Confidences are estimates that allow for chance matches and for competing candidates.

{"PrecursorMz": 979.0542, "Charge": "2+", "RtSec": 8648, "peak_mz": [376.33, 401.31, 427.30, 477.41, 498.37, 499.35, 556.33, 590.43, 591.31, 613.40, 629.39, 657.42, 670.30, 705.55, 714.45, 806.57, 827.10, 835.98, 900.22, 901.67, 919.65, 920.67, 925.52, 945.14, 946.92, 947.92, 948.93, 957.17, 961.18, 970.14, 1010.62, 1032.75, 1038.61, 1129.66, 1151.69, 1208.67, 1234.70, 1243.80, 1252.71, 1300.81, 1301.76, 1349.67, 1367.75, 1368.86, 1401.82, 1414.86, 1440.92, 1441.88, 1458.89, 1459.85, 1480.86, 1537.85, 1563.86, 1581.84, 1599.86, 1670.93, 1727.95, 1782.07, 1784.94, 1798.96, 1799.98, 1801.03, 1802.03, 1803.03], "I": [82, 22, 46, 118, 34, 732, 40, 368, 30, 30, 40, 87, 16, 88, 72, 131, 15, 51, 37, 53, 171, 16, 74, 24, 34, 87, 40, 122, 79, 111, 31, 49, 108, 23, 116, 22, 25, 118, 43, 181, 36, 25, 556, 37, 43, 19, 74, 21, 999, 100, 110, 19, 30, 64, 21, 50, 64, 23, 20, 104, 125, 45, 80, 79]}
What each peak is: 376.33 = y1+, 477.41 = y2+, 590.43 = y3+, 705.55 = y4+, 806.57 = y5+, 919.65 = y6+, 1032.75 = y7+, 1243.80 = y9+, 1300.81 = y10+, 1401.82 = y11+, 1458.89 = y12+, 1670.93 = y14+, 835.98 = y14++, 499.35 = b3+, 556.33 = b4+, 657.42 = b5+, 714.45 = b6+, 925.52 = b8+, 1038.61 = b9+, 1151.69 = b10+, 1252.71 = b11+, 1367.75 = b12+, 1480.86 = b13+, 1581.84 = b14+, 901.67 = y6-H2O+, 1129.66 = y8-NH3+, 613.40 = y9-H2O++, 1440.92 = y12-H2O+, 1234.70 = b11-H2O+, 1349.67 = b12-H2O+, 1563.86 = b14-H2O+, 629.39 = a5+, 1010.62 = a9+, 970.14 = prec-H2O++, 591.31 = y3+ M+1, 920.67 = y6+ M+1, 1301.76 = y10+ M+1, 1368.86 = b12+ M+1, 1459.85 = y12+ M+1
Possible identities:
* [+229.1629]-GPDGTGPNILTDITK[+229.1629] (high)
Modifications: a TMT 6/10/11-plex tag on the N-terminus and a TMT 6/10/11-plex tag on K15; Formula: C80[13C]8H147N19[15N]2O28; Error: +0.3 ppm; Bond coverage: 12 of 14; From protein: Elongation factor 2 (EEF2, P13639); Location: 653-667; Organism: Homo sapiens; Cleavage: one end was not made by the enzyme; Stretches of unproven order: P2-D3, P7-N8

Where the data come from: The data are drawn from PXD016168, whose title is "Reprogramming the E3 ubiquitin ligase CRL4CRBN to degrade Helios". organism=Homo sapiens. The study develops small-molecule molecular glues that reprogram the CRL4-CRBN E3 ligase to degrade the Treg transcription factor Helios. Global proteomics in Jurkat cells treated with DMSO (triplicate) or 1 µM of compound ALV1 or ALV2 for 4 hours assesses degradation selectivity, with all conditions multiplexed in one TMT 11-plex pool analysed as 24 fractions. Sample conditions: run type: fraction series; strain: Jurkat; material: cells; health: T-cell acute lymphoblastic leukemia cell line; time: 4 hours; tmt channels: vehicle (DMSO) x3, ALV1 1 µM, ALV2 1 µM; fraction: 22. Protease: trypsin. Peptides were fragmented with CID and the spectra were recorded on Orbitrap Fusion Lumos. Low-resolution MS/MS; allow 0.5 m/z on fragment masses.